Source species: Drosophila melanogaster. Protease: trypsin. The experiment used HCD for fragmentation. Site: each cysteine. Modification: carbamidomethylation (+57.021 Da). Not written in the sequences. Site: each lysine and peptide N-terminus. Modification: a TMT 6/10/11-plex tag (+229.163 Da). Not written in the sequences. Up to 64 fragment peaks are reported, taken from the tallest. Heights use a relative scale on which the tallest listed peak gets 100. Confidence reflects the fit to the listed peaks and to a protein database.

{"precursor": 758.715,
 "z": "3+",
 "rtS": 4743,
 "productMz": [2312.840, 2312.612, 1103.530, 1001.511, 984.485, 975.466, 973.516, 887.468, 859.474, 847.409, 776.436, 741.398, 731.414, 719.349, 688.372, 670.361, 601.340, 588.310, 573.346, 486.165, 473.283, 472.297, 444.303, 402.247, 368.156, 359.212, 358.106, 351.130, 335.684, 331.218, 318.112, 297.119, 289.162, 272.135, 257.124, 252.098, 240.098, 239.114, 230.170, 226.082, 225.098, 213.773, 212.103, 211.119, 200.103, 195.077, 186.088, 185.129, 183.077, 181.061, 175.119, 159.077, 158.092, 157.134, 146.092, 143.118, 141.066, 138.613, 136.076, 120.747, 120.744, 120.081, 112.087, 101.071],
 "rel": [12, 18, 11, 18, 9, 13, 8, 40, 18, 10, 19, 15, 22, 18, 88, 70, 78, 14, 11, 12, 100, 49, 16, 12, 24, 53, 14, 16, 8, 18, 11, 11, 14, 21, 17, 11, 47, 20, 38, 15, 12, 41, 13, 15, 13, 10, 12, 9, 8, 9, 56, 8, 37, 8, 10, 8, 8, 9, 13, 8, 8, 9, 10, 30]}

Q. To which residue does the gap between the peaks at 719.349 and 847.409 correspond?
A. Spacing 128.060 -> glutamine (Q), residue mass 128.059.

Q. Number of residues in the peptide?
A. Residues: 18.

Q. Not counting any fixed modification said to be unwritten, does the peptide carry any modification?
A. None.

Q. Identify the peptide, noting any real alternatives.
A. ELESAQNAVQQQMDALNR
Certainty: confident, 99%

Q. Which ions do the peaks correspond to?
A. imm(Q) (101.071), imm(R-NH3) (112.087), internal SA-H2O (141.066), internal AL-CO (157.134), y1-NH3 (158.092), internal SA (159.077), y1 (175.119), internal AL (185.129), internal NA (186.088), internal AQ (200.103), tag ion (230.170), internal QQ (257.124), y2-NH3 (272.135), y2 (289.162), internal MDA (318.112), a1 (331.218), b1 (359.212), y3 (402.247), a2 (444.303), b2 (472.297), y4 (473.283), a3 (573.346), y5 (588.310), b3 (601.340), b4-H2O (670.361), b4 (688.372), y6 (719.349), b5-H2O (741.398), y7 (847.409), a6 (859.474), b6 (887.468), a7 (973.516), y8 (975.466), b7-NH3 (984.485), b7 (1001.511), y9 (1103.530)

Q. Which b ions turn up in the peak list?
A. b1, b2, b3, b4, b6 and b7.

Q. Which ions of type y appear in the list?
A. y1, y2, y3, y4, y5, y6, y7, y8 and y9.

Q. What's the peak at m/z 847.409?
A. Ion y7 is the peak at m/z 847.409: the last 7 residues (QMDALNR), charge 1+.

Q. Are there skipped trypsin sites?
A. No, none.